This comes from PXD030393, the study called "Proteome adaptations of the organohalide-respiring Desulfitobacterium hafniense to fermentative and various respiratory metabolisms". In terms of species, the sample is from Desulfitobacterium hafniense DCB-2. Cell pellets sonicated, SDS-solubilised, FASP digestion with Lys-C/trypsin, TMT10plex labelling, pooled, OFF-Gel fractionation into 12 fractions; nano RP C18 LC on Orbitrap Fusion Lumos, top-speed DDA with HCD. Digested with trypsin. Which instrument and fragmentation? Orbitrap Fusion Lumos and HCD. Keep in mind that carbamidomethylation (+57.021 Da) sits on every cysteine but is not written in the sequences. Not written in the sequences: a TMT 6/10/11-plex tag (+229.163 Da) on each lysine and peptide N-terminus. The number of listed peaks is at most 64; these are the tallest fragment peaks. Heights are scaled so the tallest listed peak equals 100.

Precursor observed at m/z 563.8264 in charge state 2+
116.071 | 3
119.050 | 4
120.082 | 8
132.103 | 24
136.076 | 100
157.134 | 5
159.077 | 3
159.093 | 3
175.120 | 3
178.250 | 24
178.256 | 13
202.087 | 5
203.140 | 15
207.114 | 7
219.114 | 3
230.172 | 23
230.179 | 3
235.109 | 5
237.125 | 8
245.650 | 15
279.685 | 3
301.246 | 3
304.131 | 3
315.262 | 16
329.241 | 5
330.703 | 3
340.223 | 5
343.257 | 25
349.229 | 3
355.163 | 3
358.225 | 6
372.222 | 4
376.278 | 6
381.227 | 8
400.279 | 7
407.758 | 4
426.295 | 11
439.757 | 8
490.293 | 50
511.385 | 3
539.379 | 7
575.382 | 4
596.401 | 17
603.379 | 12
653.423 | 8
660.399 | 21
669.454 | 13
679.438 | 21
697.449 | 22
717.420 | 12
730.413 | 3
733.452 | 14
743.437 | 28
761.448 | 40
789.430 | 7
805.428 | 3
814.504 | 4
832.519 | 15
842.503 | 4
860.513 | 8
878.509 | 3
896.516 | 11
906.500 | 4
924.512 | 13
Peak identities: 132.103 is y1+ +L, 203.140 is y2+ +A, 343.257 is b1+ +I, 490.293 is b2+ +M[Oxidation], 603.379 is b3+ +L, 660.399 is b4+ +G, 761.448 is b5+ +T, 924.512 is b6+ +Y, 426.295 is b2-CH4SO+, 539.379 is b3-CH4SO+, 596.401 is b4-CH4SO+, 697.449 is b5-CH4SO+, 743.437 is b5-H2O+, 860.513 is b6-CH4SO+, 906.500 is b6-H2O+, 315.262 is a1+, 575.382 is a3+, 733.452 is a5+, 896.516 is a6+, 159.077 is internal-GT, 207.114 is internal-YA-CO, 235.109 is internal-YA, 136.076 is imm Y, 230.172 is tag ion
Best match: IM[Oxidation]LGTYAL - 99%
Molecular formula: C49[13C]4H88N9[15N]O14S
Calculated mass: 1125.6307 Da
Intensity explained: 65%
Source protein: Glutamyl-tRNA(Gln) amidotransferase subunit A (gatA, B8FP46)
Residues: 359-366
Specificity: one end was not made by the enzyme